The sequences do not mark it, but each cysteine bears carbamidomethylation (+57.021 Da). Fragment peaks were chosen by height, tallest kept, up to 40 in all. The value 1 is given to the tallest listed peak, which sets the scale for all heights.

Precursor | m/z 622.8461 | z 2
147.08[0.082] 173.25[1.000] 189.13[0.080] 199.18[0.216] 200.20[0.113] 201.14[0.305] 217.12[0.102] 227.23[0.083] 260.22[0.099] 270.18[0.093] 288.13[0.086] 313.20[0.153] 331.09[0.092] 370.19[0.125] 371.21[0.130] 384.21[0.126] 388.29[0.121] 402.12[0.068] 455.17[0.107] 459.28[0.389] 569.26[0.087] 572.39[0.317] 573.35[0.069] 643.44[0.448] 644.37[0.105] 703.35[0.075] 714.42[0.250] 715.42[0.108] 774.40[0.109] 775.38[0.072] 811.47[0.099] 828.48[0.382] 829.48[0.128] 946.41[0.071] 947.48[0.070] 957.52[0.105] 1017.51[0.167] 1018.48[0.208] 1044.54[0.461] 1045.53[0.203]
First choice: SLSENAALAQIK
P(correct): 99%
Precursor error: +0.3 ppm
Bond coverage: 10 of 11
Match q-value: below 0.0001
Taxon: Trichodesmium erythraeum
Precursor neutral mass: 1243.678 Da
Order not fixed by the main ion series: S1-L2
Assignments: 147.08 is y1+, 173.25 is a2+, 201.14 is b2+, 260.22 is y2+, 270.18 is b3-H2O+, 288.13 is b3+, 370.19 is y3-H2O+, 371.21 is y3-NH3+, 388.29 is y3+, 459.28 is y4+, 572.39 is y5+, 573.35 is y5+ iso1, 643.44 is y6+, 644.37 is y6+ iso1, 714.42 is y7+, 715.42 is y7+ iso1, 811.47 is y8-NH3+, 828.48 is y8+, 829.48 is y8+ iso1, 957.52 is y9+, 1044.54 is y10+, 1045.53 is y10+ iso1

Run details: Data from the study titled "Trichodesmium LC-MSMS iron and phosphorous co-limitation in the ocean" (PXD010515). Sampled organism(s): Trichodesmium erythraeum IMS101. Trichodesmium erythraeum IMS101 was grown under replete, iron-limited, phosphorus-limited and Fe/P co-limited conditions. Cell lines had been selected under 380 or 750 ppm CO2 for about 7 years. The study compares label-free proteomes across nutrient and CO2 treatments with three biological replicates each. Experimental condition: strain: IMS101. The proteins were cleaved with trypsin. The spectra were recorded on Orbitrap Fusion. MS2 resolution: low (0.5 m/z tolerance).